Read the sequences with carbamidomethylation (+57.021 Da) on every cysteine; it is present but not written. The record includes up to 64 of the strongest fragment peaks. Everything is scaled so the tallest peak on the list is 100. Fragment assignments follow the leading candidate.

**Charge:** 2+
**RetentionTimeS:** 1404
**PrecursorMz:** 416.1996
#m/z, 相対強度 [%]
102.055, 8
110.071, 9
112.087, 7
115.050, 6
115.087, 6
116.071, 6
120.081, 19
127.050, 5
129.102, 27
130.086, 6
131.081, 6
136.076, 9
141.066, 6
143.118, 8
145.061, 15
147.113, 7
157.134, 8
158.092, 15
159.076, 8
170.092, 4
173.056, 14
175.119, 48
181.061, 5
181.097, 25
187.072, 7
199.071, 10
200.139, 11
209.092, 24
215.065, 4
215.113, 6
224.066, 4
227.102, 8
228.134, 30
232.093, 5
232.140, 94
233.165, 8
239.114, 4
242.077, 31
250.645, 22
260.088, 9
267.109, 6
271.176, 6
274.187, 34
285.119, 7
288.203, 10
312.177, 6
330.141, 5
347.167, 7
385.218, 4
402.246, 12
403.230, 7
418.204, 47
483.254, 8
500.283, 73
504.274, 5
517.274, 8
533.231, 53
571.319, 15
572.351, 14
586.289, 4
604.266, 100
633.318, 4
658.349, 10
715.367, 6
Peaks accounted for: y1 (175.119), y2 (232.140), y3 (347.167), y4 (418.204), y5 (533.231), y6 (604.266), b2 (115.050), b3 (228.134), y1-NH3 (158.092), y2-NH3 (215.113), y3-NH3 (330.141), a3 (200.139), internal-AD-CO (159.076), internal-AD (187.072), R-NH3 immonium (112.087)
Candidate sequences:
1. GGIADADGR, probability 99%
Elemental formula: C32H54N12O14
Calculated mass: 830.3882 Da
Precursor error: -4.3 ppm
Cleavages seen: 7 of 8
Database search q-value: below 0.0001
From protein: Multiple PDZ domain protein (MPDZ, O75970)
Protein's organism: Homo sapiens
Order not shown by the fragments: none
Looks chimeric with: DGSAPEVR, charge 2, m/z 415.70; its peaks: b2 (173.056), b3 (260.088), y2 (274.187), y3 (403.230), y4 (500.283), y5 (571.319), y6 (658.349)

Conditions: The origin of the sample is Homo sapiens. Androgen-sensitive VCaP prostate cancer cells were stimulated with the synthetic androgen R1881 and treated with the AR antagonist darolutamide, and profiled by label-free proteomics at two time points. The study compares protein responses with transcript responses to androgen stimulation and AR inhibition. Conditions of this sample: strain: VCaP; material: prostate cancer cell line. Protease: trypsin. Fragmentation was carried out by HCD, with Q Exactive Plus as the instrument.